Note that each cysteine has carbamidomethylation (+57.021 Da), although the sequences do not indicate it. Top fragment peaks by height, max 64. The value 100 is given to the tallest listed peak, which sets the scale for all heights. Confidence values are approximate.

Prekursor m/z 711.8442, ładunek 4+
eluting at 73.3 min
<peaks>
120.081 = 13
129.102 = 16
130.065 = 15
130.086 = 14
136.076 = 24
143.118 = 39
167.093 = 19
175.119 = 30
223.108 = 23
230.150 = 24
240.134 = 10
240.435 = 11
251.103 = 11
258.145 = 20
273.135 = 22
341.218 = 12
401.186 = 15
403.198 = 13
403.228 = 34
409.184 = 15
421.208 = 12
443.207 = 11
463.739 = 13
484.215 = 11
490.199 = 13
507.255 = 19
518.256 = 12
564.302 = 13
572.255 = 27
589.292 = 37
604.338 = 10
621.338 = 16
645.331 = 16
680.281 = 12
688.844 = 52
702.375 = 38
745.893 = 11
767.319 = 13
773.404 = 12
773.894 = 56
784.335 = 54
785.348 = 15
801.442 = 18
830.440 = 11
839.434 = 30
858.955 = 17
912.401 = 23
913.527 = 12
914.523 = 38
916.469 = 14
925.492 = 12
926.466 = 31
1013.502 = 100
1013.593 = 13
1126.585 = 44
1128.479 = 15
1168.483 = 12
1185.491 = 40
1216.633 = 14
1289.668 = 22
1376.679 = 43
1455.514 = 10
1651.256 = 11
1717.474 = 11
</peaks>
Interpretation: NWRDPDQTDGLGLSYLSSHIAN(deam)VER
Certainty: secure
Modified residues: deamidation on N22
Calculated mass: 2843.3474 Da
Mass error: +0.1 ppm
Matched intensity: 68%
Protein's organism: Homo sapiens
Measured neutral mass: 2843.348 Da
Stretches of unproven order: N1-D4, P5-D6, G12-L13, V23-E24
Fragment ions: 1013.50 [y9], 773.89 [y14^2], 784.34 [b6], 688.84 [y12^2], 1126.59 [y10], 1376.68 [y12], 1185.49 [b10], 702.38 [y6], 589.29 [y5], 403.23 [y3], 926.47 [y8], 839.43 [y7], 175.12 [y1], 572.26 [b4], 136.08 [immonium Y], 912.40 [b7], 223.11 [SY-CO internal], 1289.67 [y11], 273.14 [a2], 258.15 [GLS internal], 507.26 [y9^2], 858.96 [y16^2], 645.33 [y11^2], 1128.48 [b9], 916.47 [y17^2], 767.32 [b6-NH3], 463.74 [y8^2], 421.21 [GLSY internal], 341.22 [GLGL internal], 1168.48 [b10-NH3], 518.26 [y4], 484.22 [RDPD internal], 251.10 [SY internal], 830.44 [y15^2], 240.13 [GLS-H2O internal]

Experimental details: The sample was prepared from Homo sapiens. Sample details: clinical group: histologically normal; time: adult; material: platelets; extract: SDS-PAGE gel protein fractionation; method: gel fractionation, LTQ Orbitrap Elite; fraction: 07. Proteolysis: trypsin. Fragmentation: HCD.